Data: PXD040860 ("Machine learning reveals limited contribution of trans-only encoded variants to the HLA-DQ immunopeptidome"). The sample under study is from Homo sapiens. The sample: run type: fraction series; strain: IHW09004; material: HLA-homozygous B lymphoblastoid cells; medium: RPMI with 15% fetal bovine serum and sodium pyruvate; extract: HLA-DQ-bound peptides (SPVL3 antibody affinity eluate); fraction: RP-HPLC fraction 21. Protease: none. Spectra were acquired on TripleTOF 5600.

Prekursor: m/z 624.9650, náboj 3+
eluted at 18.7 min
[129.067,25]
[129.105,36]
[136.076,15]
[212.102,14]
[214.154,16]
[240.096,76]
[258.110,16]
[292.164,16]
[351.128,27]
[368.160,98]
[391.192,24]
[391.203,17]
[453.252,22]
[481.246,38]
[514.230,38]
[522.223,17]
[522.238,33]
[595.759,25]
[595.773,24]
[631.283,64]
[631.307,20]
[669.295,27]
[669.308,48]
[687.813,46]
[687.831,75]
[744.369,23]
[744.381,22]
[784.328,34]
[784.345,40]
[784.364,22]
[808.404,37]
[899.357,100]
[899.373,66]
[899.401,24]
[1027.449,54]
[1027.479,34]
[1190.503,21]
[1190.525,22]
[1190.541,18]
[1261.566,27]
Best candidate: EQQILAYKDDFMSER
Certainty: secure, 99%
Modified residues: none; Theoretical neutral mass: 1871.8724 Da; Mass error: +0.4 ppm; Bond coverage: 11 of 14; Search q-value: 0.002; Protein: TNFAIP3-interacting protein 2 (TNIP2, Q8NFZ5); Residues: 300-314; Stretches of unproven order: E1-Q2, S13-R15
Ions assigned: 899.36 is y7, 368.16 is b3-H2O, 240.10 is b2-H2O, 631.28 is y10^2, 1027.45 is y8, 669.31 is y5, 687.81 is y11^2, 481.25 is b4-H2O, 514.23 is y8^2, 808.40 is y13^2, 784.33 is y6, 522.24 is y4, 1261.57 is y10, 595.76 is y9^2, 391.19 is y3, 744.37 is y12^2, 1190.53 is y9, 522.22 is int(YKDD), 258.11 is b2, 136.08 is immonium Y